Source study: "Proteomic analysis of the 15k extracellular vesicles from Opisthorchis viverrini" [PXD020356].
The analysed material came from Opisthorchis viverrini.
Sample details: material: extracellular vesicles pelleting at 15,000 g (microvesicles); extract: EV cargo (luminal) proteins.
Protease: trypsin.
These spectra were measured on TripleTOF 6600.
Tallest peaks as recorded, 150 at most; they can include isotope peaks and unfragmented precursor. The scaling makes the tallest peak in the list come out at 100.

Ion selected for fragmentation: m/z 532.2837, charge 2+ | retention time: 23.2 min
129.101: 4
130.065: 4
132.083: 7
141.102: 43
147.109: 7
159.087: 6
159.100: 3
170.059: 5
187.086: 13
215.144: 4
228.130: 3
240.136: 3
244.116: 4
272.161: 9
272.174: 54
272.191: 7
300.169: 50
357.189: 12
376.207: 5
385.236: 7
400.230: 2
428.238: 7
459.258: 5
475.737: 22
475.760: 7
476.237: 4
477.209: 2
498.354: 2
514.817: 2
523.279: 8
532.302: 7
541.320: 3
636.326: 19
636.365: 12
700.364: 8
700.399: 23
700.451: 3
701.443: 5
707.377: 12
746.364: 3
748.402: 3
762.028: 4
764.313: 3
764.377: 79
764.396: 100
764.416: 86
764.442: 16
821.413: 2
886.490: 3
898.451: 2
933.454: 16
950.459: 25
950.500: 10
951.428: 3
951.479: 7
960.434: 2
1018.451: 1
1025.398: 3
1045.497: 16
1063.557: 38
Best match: LWGAIM[Oxidation]SAAK
Confidence in the match: secure, 98%
Molecular formula: C48H78N12O13S | Error: -0.3 ppm | Explained intensity: 50% | Source protein: Uncharacterized protein (T265_13308, A0A075AHD4) | Position in protein: 149-158 | Species: Opisthorchis viverrini | Precursor neutral mass: 1062.553 Da
Fragment annotation:
636.326,y6
707.377,y7
764.396,y8
950.459,y9
475.737,y9(2+)
300.169,b2
357.189,b3
428.238,b4
541.320,b5
129.101,y1-H2O
272.161,y3-NH3
459.258,y5-CH4SO
700.399,y8-CH4SO
933.454,y9-NH3
272.174,a2
400.230,a4
523.279,parent-H2O(2+)
1063.557,parent
476.237,y9(2+) iso1